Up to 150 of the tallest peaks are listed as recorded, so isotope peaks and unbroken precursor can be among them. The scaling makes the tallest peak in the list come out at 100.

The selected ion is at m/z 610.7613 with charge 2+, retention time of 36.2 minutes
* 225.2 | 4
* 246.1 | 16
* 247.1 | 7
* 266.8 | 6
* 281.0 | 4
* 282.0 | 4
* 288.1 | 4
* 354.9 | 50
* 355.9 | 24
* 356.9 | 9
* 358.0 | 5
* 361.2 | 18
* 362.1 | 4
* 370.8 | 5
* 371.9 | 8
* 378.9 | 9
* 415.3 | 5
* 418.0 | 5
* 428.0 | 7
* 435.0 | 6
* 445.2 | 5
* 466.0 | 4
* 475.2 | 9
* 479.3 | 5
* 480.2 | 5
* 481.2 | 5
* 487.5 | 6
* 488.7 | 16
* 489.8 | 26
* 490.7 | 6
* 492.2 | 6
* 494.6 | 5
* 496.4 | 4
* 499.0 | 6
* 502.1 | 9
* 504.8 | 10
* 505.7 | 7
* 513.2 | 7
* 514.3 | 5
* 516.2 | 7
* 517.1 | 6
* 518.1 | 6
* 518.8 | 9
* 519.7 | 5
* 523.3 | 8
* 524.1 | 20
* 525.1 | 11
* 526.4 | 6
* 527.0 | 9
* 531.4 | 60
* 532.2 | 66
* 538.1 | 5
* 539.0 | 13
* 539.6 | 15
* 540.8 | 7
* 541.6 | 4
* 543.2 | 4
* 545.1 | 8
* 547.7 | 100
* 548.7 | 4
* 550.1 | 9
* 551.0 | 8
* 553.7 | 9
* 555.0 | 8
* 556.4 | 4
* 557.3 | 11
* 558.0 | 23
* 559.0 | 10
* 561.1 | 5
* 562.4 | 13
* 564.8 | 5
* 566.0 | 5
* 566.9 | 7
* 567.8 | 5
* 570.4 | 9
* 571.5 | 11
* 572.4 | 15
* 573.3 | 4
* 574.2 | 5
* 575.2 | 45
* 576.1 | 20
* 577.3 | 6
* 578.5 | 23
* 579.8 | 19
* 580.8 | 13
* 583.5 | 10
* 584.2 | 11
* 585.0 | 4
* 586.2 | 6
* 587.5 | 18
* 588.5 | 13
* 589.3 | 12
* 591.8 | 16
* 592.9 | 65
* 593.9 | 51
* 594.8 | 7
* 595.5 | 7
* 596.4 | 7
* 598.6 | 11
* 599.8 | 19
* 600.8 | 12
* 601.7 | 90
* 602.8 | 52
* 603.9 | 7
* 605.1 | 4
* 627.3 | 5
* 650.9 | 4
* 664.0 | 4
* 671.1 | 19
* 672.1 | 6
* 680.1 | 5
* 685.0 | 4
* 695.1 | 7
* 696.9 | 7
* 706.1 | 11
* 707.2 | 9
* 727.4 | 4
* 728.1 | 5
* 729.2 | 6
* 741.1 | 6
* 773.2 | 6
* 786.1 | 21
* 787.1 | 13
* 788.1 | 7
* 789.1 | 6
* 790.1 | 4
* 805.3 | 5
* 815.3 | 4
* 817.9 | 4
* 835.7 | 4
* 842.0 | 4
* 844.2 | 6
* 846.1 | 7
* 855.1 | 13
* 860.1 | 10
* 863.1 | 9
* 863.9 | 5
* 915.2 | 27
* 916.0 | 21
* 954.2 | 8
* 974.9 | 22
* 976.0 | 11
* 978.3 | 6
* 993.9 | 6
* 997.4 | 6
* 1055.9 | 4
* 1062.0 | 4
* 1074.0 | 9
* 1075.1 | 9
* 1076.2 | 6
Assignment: ASM[+15.9949]EDFYDVK
Est. probability: 99%
Other contenders: none found
Calculated mass: 1219.5067 Da
Mass error: +1.1 ppm
Explained intensity: 21%
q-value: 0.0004
Neutral mass: 1219.508 Da
Residues whose order the peaks leave open: none
Identified fragments: 246.1 y2 | 361.2 y3 | 524.1 y4 | 671.1 y5 | 786.1 y6 | 915.2 y7 | 531.4 y8 2+ | 575.2 y9 2+ | 435.0 b4 | 550.1 b5 | 860.1 b7 | 1074.0 b9 | 601.7 precursor-H2O 2+ | 362.1 y3 isotope | 672.1 y5 isotope | 787.1 y6 isotope

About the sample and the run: The sample was digested using trypsin. Method used for fragmentation: CID. MS2 resolution: low (0.5 m/z tolerance).